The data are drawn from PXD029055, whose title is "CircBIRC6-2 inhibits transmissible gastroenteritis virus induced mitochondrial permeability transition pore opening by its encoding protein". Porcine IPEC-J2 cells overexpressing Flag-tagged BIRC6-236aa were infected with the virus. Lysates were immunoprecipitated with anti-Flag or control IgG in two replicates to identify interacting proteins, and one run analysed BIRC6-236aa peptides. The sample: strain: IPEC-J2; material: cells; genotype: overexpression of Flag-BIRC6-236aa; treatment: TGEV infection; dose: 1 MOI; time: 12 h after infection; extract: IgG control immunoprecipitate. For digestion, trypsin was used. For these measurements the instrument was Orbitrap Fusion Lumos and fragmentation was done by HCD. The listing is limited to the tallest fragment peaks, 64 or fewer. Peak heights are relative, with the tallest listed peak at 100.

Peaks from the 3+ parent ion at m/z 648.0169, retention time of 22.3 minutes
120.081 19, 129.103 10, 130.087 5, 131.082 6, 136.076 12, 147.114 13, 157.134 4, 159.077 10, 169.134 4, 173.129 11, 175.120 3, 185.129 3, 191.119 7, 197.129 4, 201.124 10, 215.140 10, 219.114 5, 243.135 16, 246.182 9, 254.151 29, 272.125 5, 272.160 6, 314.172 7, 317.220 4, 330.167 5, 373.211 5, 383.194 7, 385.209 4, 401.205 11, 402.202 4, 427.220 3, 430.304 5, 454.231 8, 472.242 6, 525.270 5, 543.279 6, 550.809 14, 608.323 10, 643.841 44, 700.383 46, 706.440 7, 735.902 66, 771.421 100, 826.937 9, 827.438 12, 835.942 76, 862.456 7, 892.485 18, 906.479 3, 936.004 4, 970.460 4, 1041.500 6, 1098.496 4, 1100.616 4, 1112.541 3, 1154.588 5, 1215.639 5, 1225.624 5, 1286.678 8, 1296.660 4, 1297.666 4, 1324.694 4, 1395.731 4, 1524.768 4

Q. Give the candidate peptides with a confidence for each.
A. {"ASLEAAIADAEQRGELAVK": 0.99}

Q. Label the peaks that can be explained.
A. 147.114 y1; 246.182 y2; 317.220 y3; 430.304 y4; 1100.616 y10; 550.809 y10^2; 1215.639 y11; 608.323 y11^2; 1286.678 y12; 643.841 y12^2; 700.383 y13^2; 735.902 y14^2; 771.421 y15^2; 835.942 y16^2; 892.485 y17^2; 936.004 y18^2; 159.077 b2; 272.160 b3; 401.205 b4; 472.242 b5; 543.279 b6; 129.103 y1-H2O; 130.087 y1-NH3; 826.937 y16-H2O^2; 254.151 b3-H2O; 383.194 b4-H2O; 454.231 b5-H2O; 525.270 b6-H2O; 131.082 a2; 373.211 a4; 157.134 AI-CO internal; 173.129 SL-CO internal; 185.129 AI internal; 201.124 SL internal; 215.140 LE-CO internal; 243.135 LE internal; 272.125 EAA internal; 314.172 LEA internal; 330.167 SLE internal; 385.209 LEAA internal; 827.438 y16-H2O^2+i

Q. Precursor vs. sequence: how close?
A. theoretical_mz=648.0128; error=+6.3 ppm.